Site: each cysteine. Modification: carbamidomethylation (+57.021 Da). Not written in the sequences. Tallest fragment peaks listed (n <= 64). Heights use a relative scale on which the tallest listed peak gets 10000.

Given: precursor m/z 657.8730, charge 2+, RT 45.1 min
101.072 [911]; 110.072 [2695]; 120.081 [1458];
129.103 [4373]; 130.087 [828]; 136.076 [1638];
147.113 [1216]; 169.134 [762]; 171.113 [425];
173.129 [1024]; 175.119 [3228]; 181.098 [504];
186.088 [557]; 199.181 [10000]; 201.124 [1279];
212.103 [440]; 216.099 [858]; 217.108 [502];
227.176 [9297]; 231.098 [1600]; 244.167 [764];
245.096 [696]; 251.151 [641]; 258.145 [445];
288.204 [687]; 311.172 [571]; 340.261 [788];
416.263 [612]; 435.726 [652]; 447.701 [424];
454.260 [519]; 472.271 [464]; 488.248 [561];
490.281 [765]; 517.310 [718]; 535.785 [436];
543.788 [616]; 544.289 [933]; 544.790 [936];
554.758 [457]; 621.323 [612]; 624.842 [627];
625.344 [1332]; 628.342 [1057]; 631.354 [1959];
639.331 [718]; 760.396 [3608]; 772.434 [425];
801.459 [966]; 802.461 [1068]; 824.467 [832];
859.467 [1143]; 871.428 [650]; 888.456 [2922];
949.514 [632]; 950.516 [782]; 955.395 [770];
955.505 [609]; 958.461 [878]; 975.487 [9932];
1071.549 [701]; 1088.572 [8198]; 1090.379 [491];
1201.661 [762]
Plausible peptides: {"ILLSQENTQIR": "99%"}
PTMs: none
Molecular formula: C56H99N17O19
Calculated mass: 1313.7303 Da
Explained intensity: 63%
Bond coverage: 10 of 10
Organism: Homo sapiens
Measured neutral mass: 1313.731 Da
Assignments: 101.072: imm Q; 173.129: LS-CO internal; 175.119: y(1); 199.181: a(2); 201.124: LS internal; 216.099: SQ internal; 227.176: b(2); 288.204: y(2); 340.261: b(3); 416.263: y(3); 435.726: y(7)-H2O^2; 488.248: y(8)^2; 517.310: y(4); 535.785: y(9)-H2O^2; 544.790: y(9)^2; 631.354: y(5); 760.396: y(6); 871.428: y(7)-NH3; 888.456: y(7); 958.461: y(8)-NH3; 975.487: y(8); 1071.549: y(9)-NH3; 1088.572: y(9); 1201.661: y(10)

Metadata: Sampled organism(s): Homo sapiens. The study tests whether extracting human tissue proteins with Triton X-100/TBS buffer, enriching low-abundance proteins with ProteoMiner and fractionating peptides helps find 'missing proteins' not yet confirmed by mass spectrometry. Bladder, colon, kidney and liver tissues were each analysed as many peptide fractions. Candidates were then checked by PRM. Spectra were acquired by HCD fragmentation.